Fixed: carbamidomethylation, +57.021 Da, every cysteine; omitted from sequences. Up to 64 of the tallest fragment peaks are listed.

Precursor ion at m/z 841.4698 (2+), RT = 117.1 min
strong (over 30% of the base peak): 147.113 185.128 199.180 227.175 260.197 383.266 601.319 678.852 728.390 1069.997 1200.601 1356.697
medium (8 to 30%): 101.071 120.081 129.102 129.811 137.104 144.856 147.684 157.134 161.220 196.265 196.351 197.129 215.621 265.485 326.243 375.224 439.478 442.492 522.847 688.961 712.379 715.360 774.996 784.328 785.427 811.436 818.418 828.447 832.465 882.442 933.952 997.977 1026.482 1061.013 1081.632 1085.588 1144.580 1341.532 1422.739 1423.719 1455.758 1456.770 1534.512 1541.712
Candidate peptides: {"LLVGVDEKLNPEDIK": 0.99}
Molecular formula: C75H128N18O25; Monoisotopic mass: 1680.9298 Da; Error: -2.8 ppm; Explained intensity: 59%; Bonds covered: 11 of 14; Species: Homo sapiens; Precursor neutral mass: 1680.925 Da; Order taken from the database: E7-K8, P11-E12
Ion assignments:
y1: 147.113
y2: 260.197
y3: 375.224
y5: 601.319
y6: 715.360
y7: 828.447
y9: 1085.588
y10: 1200.601
y12: 1356.697
y12++: 678.852
y13: 1455.758
y13++: 728.390
b2: 227.175
b3: 326.243
b4: 383.266
b10: 1081.632
b13: 1422.739
y1-H2O: 129.102
a2: 199.180
prec-H2O++: 832.465
y13 M+1: 1456.770

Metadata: The specimen is from Homo sapiens. Sample conditions: material: cells; strain: 143B.TK- and its rho0 derivative (mixed); method: SILAC labelling, Q Exactive; silac mix: rho0 cells versus parental 143B.TK- cells. The digesting enzyme was trypsin. Peptide fragmentation: HCD.